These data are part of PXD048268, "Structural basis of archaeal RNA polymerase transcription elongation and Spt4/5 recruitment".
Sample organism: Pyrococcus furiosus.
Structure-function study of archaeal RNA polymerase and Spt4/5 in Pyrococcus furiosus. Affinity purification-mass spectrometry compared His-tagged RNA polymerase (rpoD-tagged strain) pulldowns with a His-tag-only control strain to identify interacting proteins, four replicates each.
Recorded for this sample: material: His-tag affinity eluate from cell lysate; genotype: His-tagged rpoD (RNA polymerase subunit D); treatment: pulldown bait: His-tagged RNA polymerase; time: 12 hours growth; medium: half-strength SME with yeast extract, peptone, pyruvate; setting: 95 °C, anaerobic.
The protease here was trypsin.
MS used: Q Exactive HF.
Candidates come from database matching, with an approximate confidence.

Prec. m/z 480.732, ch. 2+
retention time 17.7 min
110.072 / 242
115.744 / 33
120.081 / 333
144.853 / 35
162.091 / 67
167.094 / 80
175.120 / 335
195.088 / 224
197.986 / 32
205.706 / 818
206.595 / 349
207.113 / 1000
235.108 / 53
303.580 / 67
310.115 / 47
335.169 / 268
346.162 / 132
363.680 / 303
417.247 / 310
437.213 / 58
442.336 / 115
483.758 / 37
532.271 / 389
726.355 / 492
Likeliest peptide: SFGHDLER, almost certain
Modifications: none
Monoisotopic mass: 959.4461 Da
Intensity explained: 71%
Residues the ladder does not order: L6-E7
Peak assignments: y1 +R = 175.120 | y3 +LE = 417.247 | y4 +D = 532.271 | y5(2+) +H = 335.169 | y6 +G = 726.355 | y6(2+) = 363.680 | y7(2+) +F = 437.213 | b2 +SF = 235.108 | a2 = 207.113 | internal-GH-28 = 167.094 | internal-GH = 195.088 | internal-GHD = 310.115 | H immonium = 110.072 | F immonium = 120.081